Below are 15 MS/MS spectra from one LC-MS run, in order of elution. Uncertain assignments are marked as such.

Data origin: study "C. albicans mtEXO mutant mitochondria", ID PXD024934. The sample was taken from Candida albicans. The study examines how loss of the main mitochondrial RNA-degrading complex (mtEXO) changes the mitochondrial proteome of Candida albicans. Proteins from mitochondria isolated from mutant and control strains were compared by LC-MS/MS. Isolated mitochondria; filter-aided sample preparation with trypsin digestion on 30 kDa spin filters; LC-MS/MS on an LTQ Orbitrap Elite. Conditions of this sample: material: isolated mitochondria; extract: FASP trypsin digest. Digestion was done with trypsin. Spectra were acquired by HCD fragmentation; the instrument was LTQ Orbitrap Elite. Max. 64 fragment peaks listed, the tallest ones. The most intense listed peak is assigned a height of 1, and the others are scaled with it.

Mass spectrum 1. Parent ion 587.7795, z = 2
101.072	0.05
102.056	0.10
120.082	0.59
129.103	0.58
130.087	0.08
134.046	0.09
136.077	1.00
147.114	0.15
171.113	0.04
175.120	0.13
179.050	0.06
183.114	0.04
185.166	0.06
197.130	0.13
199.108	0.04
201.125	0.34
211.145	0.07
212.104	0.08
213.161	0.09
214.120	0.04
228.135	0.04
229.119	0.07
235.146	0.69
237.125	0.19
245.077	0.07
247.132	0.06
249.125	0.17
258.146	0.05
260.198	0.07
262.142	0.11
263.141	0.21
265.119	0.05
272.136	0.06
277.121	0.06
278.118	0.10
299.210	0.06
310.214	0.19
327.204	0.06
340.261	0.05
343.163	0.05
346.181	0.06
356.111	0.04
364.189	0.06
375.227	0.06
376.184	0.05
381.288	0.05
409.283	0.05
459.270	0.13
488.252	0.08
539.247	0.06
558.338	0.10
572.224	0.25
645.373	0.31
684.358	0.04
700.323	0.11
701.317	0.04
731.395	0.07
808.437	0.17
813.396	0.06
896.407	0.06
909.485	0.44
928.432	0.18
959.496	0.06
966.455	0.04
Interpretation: DLKPTEEDLD
ID confidence: probable, 90%
Modifications: none; Matched intensity: 11%; Protein match: Mitochondrial import receptor subunit TOM20 (TOM20, Q5AIA0)
Explained peaks:
| m/z | ion |
|---|---|
| 102.056 | immonium E |
| 134.046 | y(1) |
| 201.125 | a(2) |
| 229.119 | b(2) |
| 247.132 | y(2) |
| 684.358 | b(6) |
| 813.396 | b(7) |
| 928.432 | b(8) |

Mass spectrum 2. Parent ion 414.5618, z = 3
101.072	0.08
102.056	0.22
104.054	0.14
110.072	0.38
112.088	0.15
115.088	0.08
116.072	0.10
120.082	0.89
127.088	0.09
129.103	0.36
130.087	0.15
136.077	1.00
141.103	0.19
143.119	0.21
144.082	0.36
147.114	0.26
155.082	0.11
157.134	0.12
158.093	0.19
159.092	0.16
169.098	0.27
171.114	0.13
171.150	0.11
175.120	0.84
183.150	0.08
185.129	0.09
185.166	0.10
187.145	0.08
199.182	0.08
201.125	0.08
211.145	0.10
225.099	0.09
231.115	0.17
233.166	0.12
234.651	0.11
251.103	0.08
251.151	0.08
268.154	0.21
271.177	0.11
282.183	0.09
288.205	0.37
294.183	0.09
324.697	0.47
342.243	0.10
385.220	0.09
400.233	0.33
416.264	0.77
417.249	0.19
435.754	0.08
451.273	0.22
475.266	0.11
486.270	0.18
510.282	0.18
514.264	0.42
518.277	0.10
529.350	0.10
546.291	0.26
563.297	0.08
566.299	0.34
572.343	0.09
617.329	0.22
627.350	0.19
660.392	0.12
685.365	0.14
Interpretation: RKDYLDYIR
ID confidence: secure, 99%
Modifications: none; Matched intensity: 27%; Protein match: Pex17p (PEX17, A0A1D8PI79)
Explained peaks:
| m/z | ion |
|---|---|
| 112.088 | immonium R-NH3 |
| 136.077 | immonium Y |
| 158.093 | y(1)-NH3 |
| 175.120 | y(1) |
| 271.177 | y(2)-NH3 |
| 288.205 | y(2) |
| 400.233 | b(3) |
| 451.273 | y(3) |
| 563.297 | b(4) |
| 566.299 | y(4) |
Probably mixed in: IRDELAEELR [z=3] - b(3) 385.220, y(3) 417.249, b(4) 514.264, y(4) 546.291, y(5) 617.329, b(5) 627.350

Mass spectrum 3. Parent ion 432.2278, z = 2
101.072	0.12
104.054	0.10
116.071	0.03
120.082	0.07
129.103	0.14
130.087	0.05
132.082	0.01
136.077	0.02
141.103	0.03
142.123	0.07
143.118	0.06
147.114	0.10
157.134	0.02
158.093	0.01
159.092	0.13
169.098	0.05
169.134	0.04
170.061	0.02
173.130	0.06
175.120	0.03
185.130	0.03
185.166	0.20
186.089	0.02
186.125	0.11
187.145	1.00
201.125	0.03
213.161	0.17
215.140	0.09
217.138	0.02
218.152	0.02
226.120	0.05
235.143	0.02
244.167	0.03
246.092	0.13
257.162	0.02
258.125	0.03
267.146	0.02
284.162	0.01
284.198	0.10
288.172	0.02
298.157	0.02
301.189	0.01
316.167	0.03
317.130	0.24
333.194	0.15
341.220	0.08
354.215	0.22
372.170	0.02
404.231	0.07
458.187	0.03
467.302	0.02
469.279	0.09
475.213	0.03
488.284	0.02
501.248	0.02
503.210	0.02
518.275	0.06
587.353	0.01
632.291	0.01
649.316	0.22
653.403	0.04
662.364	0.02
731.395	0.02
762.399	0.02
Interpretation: TIMNAWK
ID confidence: secure, 99%
Modifications: none; Matched intensity: 56%; Protein match: Large ribosomal subunit protein mL40 (CAALFM_C108520CA, Q59QC1)
Explained peaks:
| m/z | ion |
|---|---|
| 104.054 | immonium M |
| 129.103 | y(1)-H2O |
| 130.087 | y(1)-NH3 |
| 147.114 | y(1) |
| 158.093 | internal NA-CO |
| 159.092 | immonium W |
| 186.089 | internal NA |
| 187.145 | a(2) |
| 215.140 | b(2) |
| 246.092 | internal MN |
| 258.125 | internal AW |
| 316.167 | y(2)-NH3 |
| 317.130 | internal MNA |
| 333.194 | y(2) |
| 372.170 | internal NAW |
| 404.231 | y(3) |
| 501.248 | y(4)-NH3 |
| 503.210 | internal MNAW |
| 518.275 | y(4) |
| 632.291 | y(5)-NH3 |
| 649.316 | y(5) |
| 762.399 | y(6) |

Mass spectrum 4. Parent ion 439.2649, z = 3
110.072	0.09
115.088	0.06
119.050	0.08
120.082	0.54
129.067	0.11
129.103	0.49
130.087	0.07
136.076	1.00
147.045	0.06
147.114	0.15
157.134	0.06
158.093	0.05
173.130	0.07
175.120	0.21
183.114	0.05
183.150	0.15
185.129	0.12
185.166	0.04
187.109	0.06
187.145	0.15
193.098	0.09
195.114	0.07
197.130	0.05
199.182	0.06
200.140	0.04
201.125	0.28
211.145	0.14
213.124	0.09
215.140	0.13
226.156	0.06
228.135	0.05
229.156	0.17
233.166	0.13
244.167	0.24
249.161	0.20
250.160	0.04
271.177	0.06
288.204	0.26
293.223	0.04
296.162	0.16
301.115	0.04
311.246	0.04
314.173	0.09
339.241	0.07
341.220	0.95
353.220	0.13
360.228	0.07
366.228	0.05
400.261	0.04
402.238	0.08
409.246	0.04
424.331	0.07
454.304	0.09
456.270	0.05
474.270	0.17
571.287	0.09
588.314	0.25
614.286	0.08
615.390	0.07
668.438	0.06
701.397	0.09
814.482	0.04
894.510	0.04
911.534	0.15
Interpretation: YLKPLLNGEIR
ID confidence: secure, 99%
Modifications: none; Matched intensity: 43%; Protein match: Acyl-CoA dehydrogenase (CAALFM_CR08920WA, A0A1D8PTU4)
Explained peaks:
| m/z | ion |
|---|---|
| 136.076 | immonium Y |
| 158.093 | y(1)-NH3 |
| 175.120 | y(1) |
| 249.161 | a(2) |
| 271.177 | y(2)-NH3 |
| 288.204 | y(2) |
| 301.115 | internal NGE |
| 339.241 | internal LKP |
| 341.220 | internal LLN |
| 456.270 | y(8)++ |
| 474.270 | y(4) |
| 571.287 | y(5)-NH3 |
| 588.314 | y(5) |
| 615.390 | b(5) |
| 701.397 | y(6) |
| 814.482 | y(7) |
| 894.510 | y(8)-NH3 |
| 911.534 | y(8) |

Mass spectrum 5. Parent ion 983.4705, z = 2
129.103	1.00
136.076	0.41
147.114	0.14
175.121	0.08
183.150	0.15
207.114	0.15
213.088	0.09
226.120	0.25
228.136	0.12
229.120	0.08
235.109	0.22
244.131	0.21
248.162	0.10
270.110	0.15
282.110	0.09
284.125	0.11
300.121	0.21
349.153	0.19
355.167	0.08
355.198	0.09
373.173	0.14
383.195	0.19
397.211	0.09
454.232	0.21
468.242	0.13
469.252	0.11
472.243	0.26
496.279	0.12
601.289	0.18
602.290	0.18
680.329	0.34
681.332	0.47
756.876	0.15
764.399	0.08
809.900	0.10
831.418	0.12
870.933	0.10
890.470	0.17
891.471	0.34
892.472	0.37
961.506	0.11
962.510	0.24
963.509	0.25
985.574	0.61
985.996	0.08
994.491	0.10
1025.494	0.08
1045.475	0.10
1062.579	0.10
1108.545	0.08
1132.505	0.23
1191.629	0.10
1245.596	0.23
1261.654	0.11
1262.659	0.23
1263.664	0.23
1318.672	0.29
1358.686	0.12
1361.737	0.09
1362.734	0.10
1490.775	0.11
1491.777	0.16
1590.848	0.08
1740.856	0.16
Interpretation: YANPSDPLNTEASNLMTK
ID confidence: probable, 90%
Modifications: none; Matched intensity: 23%; Protein match: E2 ubiquitin-conjugating protein (UBC8, Q59T91)
Explained peaks:
| m/z | ion |
|---|---|
| 129.103 | y(1)-H2O |
| 136.076 | immonium Y |
| 147.114 | y(1) |
| 207.114 | a(2) |
| 235.109 | b(2) |
| 248.162 | y(2) |
| 349.153 | b(3) |
| 764.399 | y(7) |
| 994.491 | y(9) |
| 1108.545 | y(10) |
| 1318.672 | y(12) |

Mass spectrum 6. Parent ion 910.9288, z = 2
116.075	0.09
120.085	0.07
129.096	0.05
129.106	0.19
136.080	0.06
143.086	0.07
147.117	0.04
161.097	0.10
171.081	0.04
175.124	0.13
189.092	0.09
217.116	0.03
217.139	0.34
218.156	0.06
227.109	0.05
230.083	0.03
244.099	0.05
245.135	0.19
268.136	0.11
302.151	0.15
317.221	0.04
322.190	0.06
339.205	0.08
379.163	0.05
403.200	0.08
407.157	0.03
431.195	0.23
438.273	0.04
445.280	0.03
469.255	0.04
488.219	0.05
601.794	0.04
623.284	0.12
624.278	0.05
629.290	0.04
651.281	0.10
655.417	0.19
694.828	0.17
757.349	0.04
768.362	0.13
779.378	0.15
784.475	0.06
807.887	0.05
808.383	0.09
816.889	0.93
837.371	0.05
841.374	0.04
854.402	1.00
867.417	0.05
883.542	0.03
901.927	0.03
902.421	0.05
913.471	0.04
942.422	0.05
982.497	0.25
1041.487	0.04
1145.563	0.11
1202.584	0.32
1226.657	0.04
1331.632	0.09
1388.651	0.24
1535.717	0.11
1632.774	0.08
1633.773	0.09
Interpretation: STPFGEGYKPQC[Carbamidomethyl]FFR
ID confidence: secure, 99%
Modifications: carbamidomethylation on C12; Matched intensity: 62%; Protein match: Elongation factor Tu (TUF1, Q5ABC3)
Explained peaks:
| m/z | ion |
|---|---|
| 302.151 | internal PFG |
| 322.190 | y(2) |
| 403.200 | internal TPFG |
| 407.157 | internal GEGY |
| 431.195 | internal PFGE |
| 469.255 | y(3) |
| 488.219 | internal PFGEG |
| 601.794 | y(9)++ |
| 629.290 | y(4) |
| 651.281 | internal PFGEGY |
| 694.828 | y(11)++ |
| 757.349 | y(5) |
| 768.362 | y(12)++ |
| 807.887 | y(13)-H2O++ |
| 808.383 | y(13)-NH3++ |
| 816.889 | y(13)++ |
| 837.371 | y(6)-NH3 |
| 854.402 | y(6) |
| 867.417 | y(14)++ |
| 901.927 | prec-H2O++ |
| 902.421 | prec-NH3++ |
| 982.497 | y(7) |
| 1145.563 | y(8) |
| 1202.584 | y(9) |
| 1331.632 | y(10) |
| 1388.651 | y(11) |
| 1535.717 | y(12) |
| 1632.774 | y(13) |
| 1633.773 | y(13) isotope |

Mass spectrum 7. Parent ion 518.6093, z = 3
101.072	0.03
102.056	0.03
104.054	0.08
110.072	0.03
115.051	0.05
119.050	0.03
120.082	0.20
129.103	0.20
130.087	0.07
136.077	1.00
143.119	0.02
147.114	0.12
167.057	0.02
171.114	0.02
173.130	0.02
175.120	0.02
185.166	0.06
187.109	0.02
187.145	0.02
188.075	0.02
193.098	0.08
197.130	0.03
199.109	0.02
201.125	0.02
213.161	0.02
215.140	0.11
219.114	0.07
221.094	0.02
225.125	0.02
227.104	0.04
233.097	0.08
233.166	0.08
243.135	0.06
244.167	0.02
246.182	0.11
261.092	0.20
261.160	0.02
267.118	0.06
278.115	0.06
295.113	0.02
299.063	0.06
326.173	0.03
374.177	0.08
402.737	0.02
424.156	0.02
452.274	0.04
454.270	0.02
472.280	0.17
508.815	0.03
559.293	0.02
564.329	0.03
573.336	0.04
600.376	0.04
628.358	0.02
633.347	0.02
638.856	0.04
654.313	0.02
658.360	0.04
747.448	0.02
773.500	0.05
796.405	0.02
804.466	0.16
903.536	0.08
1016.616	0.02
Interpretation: GGYMELVGFKPEVK
ID confidence: secure, 99%
Modifications: none; Matched intensity: 82%; Protein match: Glutamate pyruvate transaminase (ALT1, A0A1D8PJP4)
Explained peaks:
| m/z | ion |
|---|---|
| 102.056 | immonium E |
| 104.054 | immonium M |
| 115.051 | b(2) |
| 120.082 | immonium F |
| 129.103 | y(1)-H2O |
| 130.087 | y(1)-NH3 |
| 136.077 | immonium Y |
| 147.114 | y(1) |
| 185.166 | internal LV-CO |
| 193.098 | internal GY-CO |
| 199.109 | internal PE-CO |
| 213.161 | internal LV |
| 215.140 | internal EL-CO |
| 221.094 | internal GY |
| 225.125 | internal EL-H2O |
| 227.104 | internal PE |
| 233.097 | internal ME-CO |
| 243.135 | internal EL |
| 246.182 | y(2) |
| 261.092 | internal ME |
| 267.118 | internal YM-CO |
| 278.115 | b(3) |
| 295.113 | internal YM |
| 326.173 | internal PEV |
| 374.177 | internal MEL |
| 402.737 | y(7)++ |
| 424.156 | internal YME |
| 452.274 | y(8)++ |
| 454.270 | y(4)-H2O |
| 472.280 | y(4) |
| 508.815 | y(9)++ |
| 564.329 | y(10)-H2O++ |
| 573.336 | y(10)++ |
| 600.376 | y(5) |
| 638.856 | y(11)++ |
| 747.448 | y(6) |
| 804.466 | y(7) |
| 903.536 | y(8) |
| 1016.616 | y(9) |

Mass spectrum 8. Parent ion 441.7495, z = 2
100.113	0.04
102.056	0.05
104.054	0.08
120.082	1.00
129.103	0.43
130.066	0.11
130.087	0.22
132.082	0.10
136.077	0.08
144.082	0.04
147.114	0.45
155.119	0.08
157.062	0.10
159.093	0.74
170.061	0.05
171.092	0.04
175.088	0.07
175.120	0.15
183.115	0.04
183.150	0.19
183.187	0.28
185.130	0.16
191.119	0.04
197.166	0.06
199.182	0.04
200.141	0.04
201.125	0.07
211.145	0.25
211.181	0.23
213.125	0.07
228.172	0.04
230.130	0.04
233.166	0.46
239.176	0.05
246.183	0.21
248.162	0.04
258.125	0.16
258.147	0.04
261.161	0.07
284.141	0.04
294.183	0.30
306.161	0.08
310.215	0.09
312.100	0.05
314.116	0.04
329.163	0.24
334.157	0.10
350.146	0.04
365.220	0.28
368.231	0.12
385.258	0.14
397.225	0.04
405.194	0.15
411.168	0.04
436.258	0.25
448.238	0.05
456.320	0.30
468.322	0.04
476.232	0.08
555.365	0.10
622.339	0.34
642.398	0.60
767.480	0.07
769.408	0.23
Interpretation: IFWAAFK
ID confidence: secure, 99%
Modifications: none; Matched intensity: 55%; Protein match: Long-chain fatty acid-CoA ligase (FAA4, A0A1D8PU56)
Explained peaks:
| m/z | ion |
|---|---|
| 120.082 | immonium F |
| 129.103 | y(1)-H2O |
| 130.087 | y(1)-NH3 |
| 147.114 | y(1) |
| 159.093 | immonium W |
| 230.130 | internal WA-CO |
| 233.166 | a(2) |
| 258.125 | internal WA |
| 261.161 | b(2) |
| 294.183 | y(2) |
| 306.161 | internal FW-CO |
| 329.163 | internal WAA |
| 334.157 | internal FW |
| 365.220 | y(3) |
| 405.194 | internal FWA |
| 436.258 | y(4) |
| 476.232 | internal FWAA |
| 622.339 | y(5) |
| 769.408 | y(6) |

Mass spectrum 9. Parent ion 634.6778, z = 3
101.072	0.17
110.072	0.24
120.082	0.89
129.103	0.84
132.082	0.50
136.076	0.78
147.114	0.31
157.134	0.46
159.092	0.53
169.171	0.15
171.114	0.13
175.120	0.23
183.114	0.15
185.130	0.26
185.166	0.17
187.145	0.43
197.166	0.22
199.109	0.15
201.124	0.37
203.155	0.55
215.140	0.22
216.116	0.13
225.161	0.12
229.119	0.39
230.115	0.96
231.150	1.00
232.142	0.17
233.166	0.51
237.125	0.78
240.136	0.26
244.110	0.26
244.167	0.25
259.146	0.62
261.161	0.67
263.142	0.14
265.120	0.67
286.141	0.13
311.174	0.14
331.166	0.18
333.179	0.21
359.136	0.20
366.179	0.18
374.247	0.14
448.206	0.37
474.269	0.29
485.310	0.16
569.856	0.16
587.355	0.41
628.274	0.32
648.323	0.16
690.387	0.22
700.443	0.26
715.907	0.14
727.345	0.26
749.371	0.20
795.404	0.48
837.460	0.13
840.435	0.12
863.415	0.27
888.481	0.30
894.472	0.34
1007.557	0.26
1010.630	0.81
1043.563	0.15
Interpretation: IDGWYEKPNVIILEGR
ID confidence: secure, 99%
Modifications: none; Matched intensity: 18%; Protein match: Arginine N-methyltransferase 2 (RMT2, A0A1D8PMZ3)
Explained peaks:
| m/z | ion |
|---|---|
| 136.076 | immonium Y |
| 159.092 | immonium W |
| 175.120 | y(1) |
| 201.124 | a(2) |
| 229.119 | b(2) |
| 232.142 | y(2) |
| 286.141 | b(3) |
| 474.269 | y(4) |
| 569.856 | y(10)++ |
| 587.355 | y(5) |
| 700.443 | y(6) |
| 715.907 | y(12)++ |
| 837.460 | y(14)++ |

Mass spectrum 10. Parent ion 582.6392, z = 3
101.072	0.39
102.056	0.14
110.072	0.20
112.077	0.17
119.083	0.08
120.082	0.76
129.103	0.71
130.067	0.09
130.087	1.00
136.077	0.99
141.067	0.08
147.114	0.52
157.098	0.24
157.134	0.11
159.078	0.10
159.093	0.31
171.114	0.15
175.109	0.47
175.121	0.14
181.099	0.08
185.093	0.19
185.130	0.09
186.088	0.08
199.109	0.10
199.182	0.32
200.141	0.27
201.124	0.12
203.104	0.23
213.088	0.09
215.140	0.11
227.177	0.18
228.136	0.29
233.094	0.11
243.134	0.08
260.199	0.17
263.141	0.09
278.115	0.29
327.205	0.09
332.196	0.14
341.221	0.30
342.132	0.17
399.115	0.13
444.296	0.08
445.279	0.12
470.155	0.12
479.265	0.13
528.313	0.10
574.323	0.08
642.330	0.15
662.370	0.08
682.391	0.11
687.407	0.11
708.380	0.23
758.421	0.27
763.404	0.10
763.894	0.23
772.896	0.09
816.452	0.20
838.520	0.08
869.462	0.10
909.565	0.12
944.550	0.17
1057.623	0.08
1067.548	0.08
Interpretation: TTQGDDALKELENALK
ID confidence: secure, 99%
Modifications: none; Matched intensity: 39%; Protein match: Mannan polymerase complex subunit MNN9 (MNN9, P53697)
Explained peaks:
| m/z | ion |
|---|---|
| 101.072 | immonium Q |
| 102.056 | immonium E |
| 129.103 | y(1)-H2O |
| 130.087 | y(1)-NH3 |
| 147.114 | y(1) |
| 175.109 | a(2) |
| 185.093 | b(2)-H2O |
| 203.104 | b(2) |
| 260.199 | y(2) |
| 445.279 | y(4) |
| 574.323 | y(5) |
| 687.407 | y(6) |
| 708.380 | y(13)++ |
| 763.404 | y(14)-H2O++ |
| 763.894 | y(14)-NH3++ |
| 816.452 | y(7) |
| 944.550 | y(8) |
| 1057.623 | y(9) |

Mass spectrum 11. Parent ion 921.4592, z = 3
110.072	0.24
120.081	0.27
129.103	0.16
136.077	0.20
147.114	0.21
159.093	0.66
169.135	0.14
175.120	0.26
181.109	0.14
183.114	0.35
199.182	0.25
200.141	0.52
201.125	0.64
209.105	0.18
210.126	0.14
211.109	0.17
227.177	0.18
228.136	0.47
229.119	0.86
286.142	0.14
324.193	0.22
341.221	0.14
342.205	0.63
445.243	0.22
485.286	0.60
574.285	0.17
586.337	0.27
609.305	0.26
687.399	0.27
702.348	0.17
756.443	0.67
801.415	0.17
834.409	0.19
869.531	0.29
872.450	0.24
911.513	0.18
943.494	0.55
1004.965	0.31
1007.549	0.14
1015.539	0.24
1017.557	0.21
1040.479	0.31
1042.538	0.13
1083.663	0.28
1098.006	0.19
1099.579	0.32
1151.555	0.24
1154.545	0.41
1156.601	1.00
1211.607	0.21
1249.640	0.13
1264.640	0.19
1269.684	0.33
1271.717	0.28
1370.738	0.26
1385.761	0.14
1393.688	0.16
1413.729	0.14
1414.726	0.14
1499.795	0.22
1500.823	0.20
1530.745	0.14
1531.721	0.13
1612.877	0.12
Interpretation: EVLILDAPEDHHEIGEYDNLVWR
ID confidence: secure, 99%
Modifications: none; Matched intensity: 35%; Protein match: Ion-transporting P-type ATPase (SPF1, Q59Q34)
Explained peaks:
| m/z | ion |
|---|---|
| 110.072 | immonium H |
| 136.077 | immonium Y |
| 159.093 | immonium W |
| 175.120 | y(1) |
| 201.125 | a(2) |
| 211.109 | b(2)-H2O |
| 229.119 | b(2) |
| 324.193 | b(3)-H2O |
| 342.205 | b(3) |
| 687.399 | y(5) |
| 834.409 | y(13)++ |
| 1004.965 | y(16)++ |
| 1040.479 | y(17)++ |
| 1098.006 | y(18)++ |
| 1151.555 | y(9) |
| 1154.545 | y(19)++ |
| 1264.640 | y(10) |
| 1393.688 | y(11) |
| 1530.745 | y(12) |
Probably mixed in: QVINNGMTLLGLTPVNR [z=2] - b(2) 228.136, b(3) 341.221, y(4) 485.286, y(5) 586.337, y(7) 756.443, y(8) 869.531, y(10) 1083.663, y(12) 1271.717, y(13) 1385.761

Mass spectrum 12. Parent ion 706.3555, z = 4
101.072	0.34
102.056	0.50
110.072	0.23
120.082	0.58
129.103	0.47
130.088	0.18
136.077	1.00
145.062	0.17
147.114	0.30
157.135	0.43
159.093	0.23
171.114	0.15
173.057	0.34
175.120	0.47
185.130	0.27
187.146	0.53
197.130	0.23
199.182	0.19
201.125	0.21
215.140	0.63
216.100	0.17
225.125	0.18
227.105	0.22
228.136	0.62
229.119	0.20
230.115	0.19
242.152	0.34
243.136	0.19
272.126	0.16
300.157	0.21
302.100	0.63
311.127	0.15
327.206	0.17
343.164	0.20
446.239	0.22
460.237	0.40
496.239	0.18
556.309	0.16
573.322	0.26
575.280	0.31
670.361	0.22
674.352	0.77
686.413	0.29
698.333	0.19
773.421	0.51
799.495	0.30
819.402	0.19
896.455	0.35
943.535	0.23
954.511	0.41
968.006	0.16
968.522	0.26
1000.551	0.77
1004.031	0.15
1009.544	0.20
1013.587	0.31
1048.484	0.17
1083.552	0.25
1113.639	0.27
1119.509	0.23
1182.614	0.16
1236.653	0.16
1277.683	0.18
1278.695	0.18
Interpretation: DGEITISQTGAILQYLADNYDKEHK
ID confidence: probable, 90%
Modifications: none; Matched intensity: 25%; Protein match: Gst2p (GST2, Q5AFB4)
Explained peaks:
| m/z | ion |
|---|---|
| 101.072 | immonium Q |
| 102.056 | immonium E |
| 110.072 | immonium H |
| 129.103 | y(1)-H2O |
| 130.088 | y(1)-NH3 |
| 136.077 | immonium Y |
| 145.062 | a(2) |
| 147.114 | y(1) |
| 173.057 | b(2) |
| 302.100 | b(3) |
| 698.333 | y(11)++ |
| 819.402 | y(6) |
| 1048.484 | y(8) |
| 1119.509 | y(9) |

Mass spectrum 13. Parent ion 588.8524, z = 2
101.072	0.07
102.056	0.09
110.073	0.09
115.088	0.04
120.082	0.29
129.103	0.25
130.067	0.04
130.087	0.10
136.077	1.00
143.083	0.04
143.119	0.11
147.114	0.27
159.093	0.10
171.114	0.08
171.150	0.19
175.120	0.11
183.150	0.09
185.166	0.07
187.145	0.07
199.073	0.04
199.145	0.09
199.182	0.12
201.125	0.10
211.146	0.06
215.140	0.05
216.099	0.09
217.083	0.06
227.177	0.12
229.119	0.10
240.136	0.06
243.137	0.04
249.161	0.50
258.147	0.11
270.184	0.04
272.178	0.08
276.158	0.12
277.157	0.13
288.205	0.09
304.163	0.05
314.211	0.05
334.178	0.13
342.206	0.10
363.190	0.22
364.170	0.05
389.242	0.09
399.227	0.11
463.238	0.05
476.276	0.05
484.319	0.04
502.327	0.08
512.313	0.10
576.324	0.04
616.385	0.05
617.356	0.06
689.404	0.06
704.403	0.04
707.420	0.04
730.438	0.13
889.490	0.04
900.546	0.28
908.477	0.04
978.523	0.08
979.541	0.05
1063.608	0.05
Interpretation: LYGILDLLEK
ID confidence: secure, 99%
Modifications: none; Matched intensity: 61%; Protein match: Ubiquitin carboxyl-terminal hydrolase (DOA4, A0A1D8PFU3)
Explained peaks:
| m/z | ion |
|---|---|
| 102.056 | immonium E |
| 129.103 | y(1)-H2O |
| 130.087 | y(1)-NH3 |
| 136.077 | immonium Y |
| 143.119 | internal GI-CO |
| 147.114 | y(1) |
| 171.114 | internal GI |
| 199.182 | internal IL-CO |
| 201.125 | internal LD-CO |
| 215.140 | internal LE-CO |
| 227.177 | internal IL |
| 229.119 | internal LD |
| 243.137 | internal LE |
| 249.161 | a(2) |
| 258.147 | y(2)-H2O |
| 276.158 | y(2) |
| 277.157 | b(2) |
| 334.178 | b(3) |
| 342.206 | internal ILD |
| 389.242 | y(3) |
| 399.227 | internal GILD |
| 484.319 | y(4)-H2O |
| 502.327 | y(4) |
| 617.356 | y(5) |
| 730.438 | y(6) |
| 900.546 | y(8) |
| 1063.608 | y(9) |

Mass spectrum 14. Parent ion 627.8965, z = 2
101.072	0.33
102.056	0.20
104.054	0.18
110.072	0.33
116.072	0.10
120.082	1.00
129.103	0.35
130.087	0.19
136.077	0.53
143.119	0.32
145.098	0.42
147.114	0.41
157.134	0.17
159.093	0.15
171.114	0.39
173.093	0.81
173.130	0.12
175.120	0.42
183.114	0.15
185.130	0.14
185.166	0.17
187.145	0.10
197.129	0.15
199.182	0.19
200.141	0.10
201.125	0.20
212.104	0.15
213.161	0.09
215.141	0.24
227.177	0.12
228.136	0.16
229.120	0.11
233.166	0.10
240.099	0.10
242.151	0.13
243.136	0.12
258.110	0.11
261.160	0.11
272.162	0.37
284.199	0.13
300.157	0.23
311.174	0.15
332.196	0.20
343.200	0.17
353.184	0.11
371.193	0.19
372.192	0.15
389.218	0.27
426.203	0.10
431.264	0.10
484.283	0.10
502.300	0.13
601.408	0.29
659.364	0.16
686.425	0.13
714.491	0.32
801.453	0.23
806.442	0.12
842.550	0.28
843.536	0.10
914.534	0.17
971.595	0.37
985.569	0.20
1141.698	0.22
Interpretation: IGIEQLVTLIR
ID confidence: secure, 99%
Modifications: none; Matched intensity: 23%; Protein match: Dcg1p (DCG1, A0A1D8PJG9)
Explained peaks:
| m/z | ion |
|---|---|
| 101.072 | immonium Q |
| 102.056 | immonium E |
| 143.119 | a(2) |
| 171.114 | b(2) |
| 175.120 | y(1) |
| 284.199 | b(3) |
| 601.408 | y(5) |
| 714.491 | y(6) |
| 842.550 | y(7) |
| 971.595 | y(8) |
| 1141.698 | y(10) |
Probably mixed in: TAVALDAILNQK [z=2] - y(1) 147.114, b(2) 173.093, b(3) 272.162, b(4) 343.200, y(3) 389.218, y(4) 502.300, y(6) 686.425, y(7) 801.453, y(8) 914.534, y(9) 985.569

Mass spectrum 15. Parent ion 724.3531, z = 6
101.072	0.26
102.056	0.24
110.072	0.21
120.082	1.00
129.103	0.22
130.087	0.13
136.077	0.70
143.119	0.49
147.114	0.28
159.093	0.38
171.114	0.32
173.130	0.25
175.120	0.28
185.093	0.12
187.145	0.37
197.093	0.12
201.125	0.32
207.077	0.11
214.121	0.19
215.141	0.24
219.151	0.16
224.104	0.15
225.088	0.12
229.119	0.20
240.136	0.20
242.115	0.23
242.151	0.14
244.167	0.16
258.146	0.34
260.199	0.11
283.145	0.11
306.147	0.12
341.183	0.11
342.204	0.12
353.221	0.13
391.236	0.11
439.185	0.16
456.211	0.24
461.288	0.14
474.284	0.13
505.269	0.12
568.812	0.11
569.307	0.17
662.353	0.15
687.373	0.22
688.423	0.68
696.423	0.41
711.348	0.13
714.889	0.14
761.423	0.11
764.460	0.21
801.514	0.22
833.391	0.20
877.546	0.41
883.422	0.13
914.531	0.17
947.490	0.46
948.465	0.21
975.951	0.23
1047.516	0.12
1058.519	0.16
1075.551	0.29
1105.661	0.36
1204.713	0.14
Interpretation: TLEELVELGNLETIYQTEEWGEVEDTHDVDKHDWLR
ID confidence: uncertain, 60%
Explained peaks:
| m/z | ion |
|---|---|
| 101.072 | immonium Q |
| 102.056 | immonium E |
| 110.072 | immonium H |
| 136.077 | immonium Y |
| 159.093 | immonium W |
| 175.120 | y(1) |
| 187.145 | a(2) |
| 215.141 | b(2) |
| 474.284 | y(3) |
| 711.348 | y(11)++ |
| 833.391 | y(13)++ |
| 975.951 | y(16)++ |
Probably mixed in: GISIQGEVGVDFPK [z=2] - y(1) 147.114, b(2) 171.114, y(2) 244.167, b(3) 258.146, y(3) 391.236, y(6) 662.353, y(7) 761.423, y(9) 947.490, y(10) 1075.551